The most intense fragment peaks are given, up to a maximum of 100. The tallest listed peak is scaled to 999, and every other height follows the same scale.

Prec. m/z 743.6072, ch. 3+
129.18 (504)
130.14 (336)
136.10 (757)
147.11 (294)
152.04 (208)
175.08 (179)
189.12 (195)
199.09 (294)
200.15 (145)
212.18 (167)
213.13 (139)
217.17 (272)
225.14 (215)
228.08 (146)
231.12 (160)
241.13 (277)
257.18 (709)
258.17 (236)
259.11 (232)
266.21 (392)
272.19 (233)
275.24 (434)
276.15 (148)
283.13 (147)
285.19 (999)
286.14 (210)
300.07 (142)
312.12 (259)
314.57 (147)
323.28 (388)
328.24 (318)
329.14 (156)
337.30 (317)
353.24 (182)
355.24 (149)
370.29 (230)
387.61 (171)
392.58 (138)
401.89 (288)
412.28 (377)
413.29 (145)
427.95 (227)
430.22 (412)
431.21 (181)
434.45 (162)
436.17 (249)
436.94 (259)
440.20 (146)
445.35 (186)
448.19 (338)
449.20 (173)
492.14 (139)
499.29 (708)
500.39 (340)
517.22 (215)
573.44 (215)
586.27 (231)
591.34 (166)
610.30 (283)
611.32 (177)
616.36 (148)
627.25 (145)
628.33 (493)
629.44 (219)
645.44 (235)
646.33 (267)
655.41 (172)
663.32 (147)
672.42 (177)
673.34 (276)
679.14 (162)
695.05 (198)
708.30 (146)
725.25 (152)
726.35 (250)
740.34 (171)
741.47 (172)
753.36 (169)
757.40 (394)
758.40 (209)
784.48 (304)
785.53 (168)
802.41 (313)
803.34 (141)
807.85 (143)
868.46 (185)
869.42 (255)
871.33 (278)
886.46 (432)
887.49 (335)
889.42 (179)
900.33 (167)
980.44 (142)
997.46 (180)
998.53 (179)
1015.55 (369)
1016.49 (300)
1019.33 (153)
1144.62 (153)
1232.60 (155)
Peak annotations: 147.11 = y1+; 275.24 = y2+; 412.28 = y3+; 499.29 = y4+; 628.33 = y5+; 757.40 = y6+; 886.46 = y7+; 1015.55 = y8+; 1144.62 = y9+; 616.36 = y10++; 807.85 = y13++; 285.19 = b2+; 448.19 = b3+; 129.18 = y1-H2O+; 610.30 = y5-H2O+; 740.34 = y6-NH3+; 868.46 = y7-H2O+; 430.22 = b3-H2O+; 517.22 = b4-H3PO4+; 663.32 = b10-H2O++; 257.18 = a2+ or y2-H2O+; 900.33 = b7-H3PO4+ or b14-H2O++; 997.46 = y16-H3PO4++ or y8-H2O+; 136.10 = imm(Y); 413.29 = y3+ 13C; 629.44 = y5+ 13C; 758.40 = y6+ 13C; 1016.49 = y8+ 13C
Call: HFYS[Phospho]S[Phospho]SESEEEEESHKK
Estimated probability: 55%
Alternatives: HFYS[Phospho]SS[Phospho]ESEEEEESHKK 40%

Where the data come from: The sample was sourced from Mus musculus. Instrument: Orbitrap Fusion Lumos. The fragment scans are low resolution (about ±0.5 m/z).